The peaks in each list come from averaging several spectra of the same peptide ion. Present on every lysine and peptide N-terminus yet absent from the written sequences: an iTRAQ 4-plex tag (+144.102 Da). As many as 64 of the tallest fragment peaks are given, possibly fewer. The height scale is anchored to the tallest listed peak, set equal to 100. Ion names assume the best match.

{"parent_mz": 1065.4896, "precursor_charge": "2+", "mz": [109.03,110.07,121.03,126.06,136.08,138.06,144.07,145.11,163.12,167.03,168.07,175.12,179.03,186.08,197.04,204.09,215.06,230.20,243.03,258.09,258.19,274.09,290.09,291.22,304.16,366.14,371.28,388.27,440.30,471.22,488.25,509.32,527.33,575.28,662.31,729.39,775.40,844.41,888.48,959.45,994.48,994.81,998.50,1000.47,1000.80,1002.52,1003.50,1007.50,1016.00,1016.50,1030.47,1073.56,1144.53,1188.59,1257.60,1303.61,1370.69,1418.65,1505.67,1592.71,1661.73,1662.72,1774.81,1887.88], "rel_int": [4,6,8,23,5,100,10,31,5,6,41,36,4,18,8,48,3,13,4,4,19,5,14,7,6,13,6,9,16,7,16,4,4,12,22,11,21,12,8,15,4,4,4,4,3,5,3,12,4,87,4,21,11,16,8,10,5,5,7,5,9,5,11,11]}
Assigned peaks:
145.11  intact tag
175.12  y1
230.20  a1
258.19  b1
371.28  b2
440.30  b3-H3PO4
471.22  y4-NH3
488.25  y4
527.33  b4-H3PO4
575.28  y5
662.31  y6
729.39  b6-H3PO4
775.40  y7
844.41  b7-H3PO4
888.48  y8
959.45  b8-H3PO4
1002.52  y9
1016.50  precursor-H3PO4++
1073.56  y10
1144.53  b10-H3PO4
1188.59  y11
1257.60  b11-H3PO4
1303.61  y12
1370.69  b12-H3PO4
1418.65  y13
1505.67  y14
1592.71  y15
1661.73  y16-H3PO4
1662.72  y16-H3PO4 iso1
1774.81  y17-H3PO4
Candidate: LLS(ph)SSDDDANILSSPTDR
Confidence: 0.95
Theoretical neutral mass: 2128.9647 Da | Explained intensity: 53% | Protein: Mediator of RNA polymerase II transcription subunit 24 (Med24, Q99K74) | Residues: 858-875 | Organism: Mus musculus

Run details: The sample was obtained from Mus musculus. How were the ions fragmented? By HCD.